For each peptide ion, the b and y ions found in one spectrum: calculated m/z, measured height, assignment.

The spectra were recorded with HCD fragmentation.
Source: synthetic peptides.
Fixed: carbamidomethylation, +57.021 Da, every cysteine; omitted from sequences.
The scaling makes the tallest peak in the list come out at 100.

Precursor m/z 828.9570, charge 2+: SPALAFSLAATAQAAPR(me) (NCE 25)
185.092; 4 b2
189.135; 1 y1
256.129; 29 b3
286.187; 35 y2
357.224; 15 y3
369.213; 27 b4
428.262; 12 y4
440.250; 52 b5
556.320; 16 y5
587.319; 31 b6
627.357; 27 y6
674.351; 16 b7
728.405; 47 y7
785.441; 1 y16^2
787.435; 18 b8
799.442; 80 y8
858.472; 26 b9
870.479; 100 y9
929.509; 13 b10
983.563; 42 y10
1030.557; 4 b11
1070.595; 76 y11
1101.594; 2 b12
1217.664; 72 y12
1229.652; 2 b13
1288.701; 52 y13
1300.690; 8 b14
1371.727; 10 b15
1401.785; 7 y14
1472.822; 2 y15

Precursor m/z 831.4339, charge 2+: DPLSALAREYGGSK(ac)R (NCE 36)
175.119; 6 y1
213.087; 3 b2
326.171; 2 b3
413.203; 1 b4
546.299; 2 y5
668.852; 1 y12^2
709.363; 3 y6
773.920; 100 y14^2
838.405; 3 y7

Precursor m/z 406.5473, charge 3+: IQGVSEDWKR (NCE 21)
175.119; 3 y1
242.150; 14 b2
245.150; 7 y3^2
302.664; 2 y4^2
303.214; 1 y2
367.185; 1 y5^2
410.701; 15 y6^2
460.235; 3 y7^2
488.746; 100 y8^2
552.775; 26 y9^2
604.320; 3 y4
733.363; 2 y5
820.395; 9 y6

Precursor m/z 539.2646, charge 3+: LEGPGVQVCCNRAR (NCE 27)
243.134; 13 b2
300.155; 3 b3
468.219; 2 y7^2
532.248; 10 y8^2
581.782; 2 y9^2
610.293; 10 y10^2
658.819; 15 y11^2
687.330; 100 y12^2
751.851; 24 y13^2